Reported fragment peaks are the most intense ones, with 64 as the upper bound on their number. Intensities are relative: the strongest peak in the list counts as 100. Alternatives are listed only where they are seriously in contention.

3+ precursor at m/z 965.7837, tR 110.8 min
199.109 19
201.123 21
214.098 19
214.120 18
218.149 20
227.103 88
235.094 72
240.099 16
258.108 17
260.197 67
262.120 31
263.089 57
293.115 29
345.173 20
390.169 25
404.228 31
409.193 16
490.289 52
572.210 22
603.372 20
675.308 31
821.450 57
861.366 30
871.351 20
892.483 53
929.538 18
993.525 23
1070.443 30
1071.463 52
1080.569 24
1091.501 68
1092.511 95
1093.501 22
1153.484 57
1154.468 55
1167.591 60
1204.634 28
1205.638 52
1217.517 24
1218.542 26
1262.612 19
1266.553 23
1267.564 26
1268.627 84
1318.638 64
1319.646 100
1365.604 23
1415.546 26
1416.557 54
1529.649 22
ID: MMPEYGLDGEYELVTSSTAAM(+15.99)LTELK
Reliability: 90%
PTMs: oxidation on M21
Chemical formula: C125H199N27O45S3
Monoisotopic mass: 2894.3276 Da
Precursor mass error: +0.6 ppm
Neutral mass: 2894.329 Da
Order taken from the database: P3-E12, L13-V14, A20-M21, T23-E24, L25-K26
Fragment matches:
a2+: 235.094
y2+: 260.197
b2+: 263.089
internal-PEY: 390.169
y4+: 490.289
y5+: 603.372
y7+: 821.450
y8+: 892.483
y9-CH4SO+: 929.538
y9+: 993.525
y10+: 1080.569
y11+: 1167.591
y12+: 1268.627
b12+: 1415.546
Likely interfering peptide: GDFDHVAEQAFFNVGGISDVEEQWAK [z=3] - y2+ 218.149, y3+ 404.228, b5+ 572.210, y9+ 1091.501, b11+ 1217.517, y12+ 1318.638

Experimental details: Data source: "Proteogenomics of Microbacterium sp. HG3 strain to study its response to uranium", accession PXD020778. The biological material was derived from Microbacterium sp. Experimental condition: strain: HG3. Enzymatic digestion was performed using trypsin. Spectrometer: Q Exactive HF.